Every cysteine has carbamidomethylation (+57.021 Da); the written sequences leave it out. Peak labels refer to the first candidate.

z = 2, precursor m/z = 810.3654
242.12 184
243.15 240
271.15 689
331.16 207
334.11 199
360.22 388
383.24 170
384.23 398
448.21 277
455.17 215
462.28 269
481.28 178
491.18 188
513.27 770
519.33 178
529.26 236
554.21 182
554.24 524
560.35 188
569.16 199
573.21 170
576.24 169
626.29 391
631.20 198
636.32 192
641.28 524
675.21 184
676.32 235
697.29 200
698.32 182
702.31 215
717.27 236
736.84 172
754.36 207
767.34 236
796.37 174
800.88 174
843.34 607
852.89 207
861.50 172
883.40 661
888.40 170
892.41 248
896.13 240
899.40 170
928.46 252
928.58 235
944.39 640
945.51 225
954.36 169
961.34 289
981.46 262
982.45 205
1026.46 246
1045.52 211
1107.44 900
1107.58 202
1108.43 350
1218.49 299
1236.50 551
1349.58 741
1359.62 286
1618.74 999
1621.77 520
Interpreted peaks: y4 at 554.24 | y5 at 641.28 | y7 at 843.34 | y8 at 944.39 | y9 at 1107.44 | y10 at 1236.50 | y11 at 1349.58 | b2 at 271.15 | b3 at 384.23 | b4 at 513.27 | b7 at 892.41 | y10-H2O at 1218.49 | a2 at 243.15
Proposed sequence: [Delta:H(2)C(2)]-MLLEYTDSSYDEK
Match probability: 0.85
Not ruled out: none
PTMs: an acetaldehyde adduct on the N-terminus
Theoretical neutral mass: 1618.7073 Da
Protein match: Glutathione S-transferase Mu 1 (Gstm1, P10649)
Organism: Mus musculus
Residues the ladder does not order: M1-L2, Y10-K13

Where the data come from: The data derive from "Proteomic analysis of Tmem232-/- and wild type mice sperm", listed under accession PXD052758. Derived from Mus musculus. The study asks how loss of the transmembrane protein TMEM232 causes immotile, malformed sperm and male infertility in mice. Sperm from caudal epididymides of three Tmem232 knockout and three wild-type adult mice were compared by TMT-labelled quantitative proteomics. Conditions of this sample: material: sperm from caudal epididymis; time: 8 weeks old; multiplexed genotypes: Tmem232 knockout and wild type. Protein cleavage by trypsin. Acquisition was done on timsTOF Pro. Multiply charged fragments may be listed at their singly charged m/z, since the data were charge-deconvoluted.